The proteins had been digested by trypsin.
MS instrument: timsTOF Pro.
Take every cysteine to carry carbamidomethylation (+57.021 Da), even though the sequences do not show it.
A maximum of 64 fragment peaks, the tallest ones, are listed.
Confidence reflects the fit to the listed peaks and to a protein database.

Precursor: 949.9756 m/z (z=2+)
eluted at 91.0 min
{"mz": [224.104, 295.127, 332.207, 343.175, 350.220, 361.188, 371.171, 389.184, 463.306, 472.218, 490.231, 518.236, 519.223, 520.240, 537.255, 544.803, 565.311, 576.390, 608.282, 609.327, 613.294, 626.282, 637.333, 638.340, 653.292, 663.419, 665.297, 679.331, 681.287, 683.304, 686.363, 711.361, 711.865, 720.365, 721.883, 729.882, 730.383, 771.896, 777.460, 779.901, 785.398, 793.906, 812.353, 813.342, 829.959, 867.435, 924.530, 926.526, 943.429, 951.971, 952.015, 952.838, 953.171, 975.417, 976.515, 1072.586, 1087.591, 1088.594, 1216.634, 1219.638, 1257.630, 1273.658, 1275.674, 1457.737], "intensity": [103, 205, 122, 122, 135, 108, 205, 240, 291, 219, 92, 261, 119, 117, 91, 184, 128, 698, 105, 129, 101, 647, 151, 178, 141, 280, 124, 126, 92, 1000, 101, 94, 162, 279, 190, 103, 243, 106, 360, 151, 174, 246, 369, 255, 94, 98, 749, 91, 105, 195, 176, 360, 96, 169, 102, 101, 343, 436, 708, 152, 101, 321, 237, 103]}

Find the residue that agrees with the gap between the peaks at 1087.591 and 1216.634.
The peaks are 129.043 apart, matching glutamate (E) with residue mass 129.043.

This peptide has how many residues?
16 residues.

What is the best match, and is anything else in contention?
* HVIILSNFYEGPSFFE (confidence 99%)

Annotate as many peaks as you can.
y2 = 295.127, y5 = 626.282, y6 = 683.304, y7 = 812.353, y8 = 975.417, b3 = 350.220, b4 = 463.306, b5 = 576.390, b6 = 663.419, b7 = 777.460, b8 = 924.530, b9 = 1087.591, b10 = 1216.634, b11 = 1273.658, b11++ = 637.333, b13 = 1457.737, y6-H2O = 665.297, b3-H2O = 332.207, b13-H2O++ = 720.365, b14-H2O++ = 793.906, b15-H2O++ = 867.435, internal GPSF = 389.184, b9 isotope = 1088.594

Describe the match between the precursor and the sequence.
The theoretical value, m/z 949.9698, yields a relative error of +6.1 ppm.